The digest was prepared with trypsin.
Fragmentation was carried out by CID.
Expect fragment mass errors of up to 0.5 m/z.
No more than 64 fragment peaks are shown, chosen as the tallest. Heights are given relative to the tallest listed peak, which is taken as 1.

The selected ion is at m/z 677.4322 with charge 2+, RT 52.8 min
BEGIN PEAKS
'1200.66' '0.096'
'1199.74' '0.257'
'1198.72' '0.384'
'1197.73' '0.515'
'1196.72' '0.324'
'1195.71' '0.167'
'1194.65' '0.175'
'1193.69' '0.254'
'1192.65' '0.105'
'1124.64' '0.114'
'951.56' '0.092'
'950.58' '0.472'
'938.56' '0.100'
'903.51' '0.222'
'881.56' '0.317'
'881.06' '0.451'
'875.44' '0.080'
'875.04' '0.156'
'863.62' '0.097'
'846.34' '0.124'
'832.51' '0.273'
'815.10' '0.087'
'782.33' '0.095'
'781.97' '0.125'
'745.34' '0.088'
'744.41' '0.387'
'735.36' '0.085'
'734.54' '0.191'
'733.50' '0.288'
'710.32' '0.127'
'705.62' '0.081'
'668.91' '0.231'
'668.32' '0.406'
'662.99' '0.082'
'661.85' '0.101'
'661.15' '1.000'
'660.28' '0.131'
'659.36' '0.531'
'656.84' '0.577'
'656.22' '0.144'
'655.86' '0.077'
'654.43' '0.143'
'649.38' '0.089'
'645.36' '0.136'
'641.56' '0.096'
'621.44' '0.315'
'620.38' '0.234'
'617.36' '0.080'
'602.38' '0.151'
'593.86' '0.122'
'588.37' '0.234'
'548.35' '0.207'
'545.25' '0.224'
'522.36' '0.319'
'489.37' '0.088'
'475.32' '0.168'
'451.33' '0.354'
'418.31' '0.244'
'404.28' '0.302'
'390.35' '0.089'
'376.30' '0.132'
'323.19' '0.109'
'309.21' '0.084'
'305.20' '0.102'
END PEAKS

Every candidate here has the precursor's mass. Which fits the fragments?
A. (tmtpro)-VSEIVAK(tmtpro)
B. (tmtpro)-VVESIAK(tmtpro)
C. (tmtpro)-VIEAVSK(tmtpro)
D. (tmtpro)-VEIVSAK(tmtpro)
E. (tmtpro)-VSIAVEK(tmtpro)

Answer: A, (tmtpro)-VSEIVAK(tmtpro). Ion types: b and y; matched: 12 for A, 7 for B, 5 for C, 8 for D and 6 for E.

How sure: 99%
Peak identities:
* 376.30 = a1
* 404.28 = b1
* 451.33 = y1
* 522.36 = y2
* 602.38 = b3-H2O
* 620.38 = b3
* 621.44 = y3
* 668.32 = p-H2O²⁺
* 733.50 = b4
* 734.54 = y4
* 735.36 = y4 M+1
* 832.51 = b5
* 863.62 = y5
* 903.51 = b6
* 950.58 = y6
* 951.56 = y6 M+1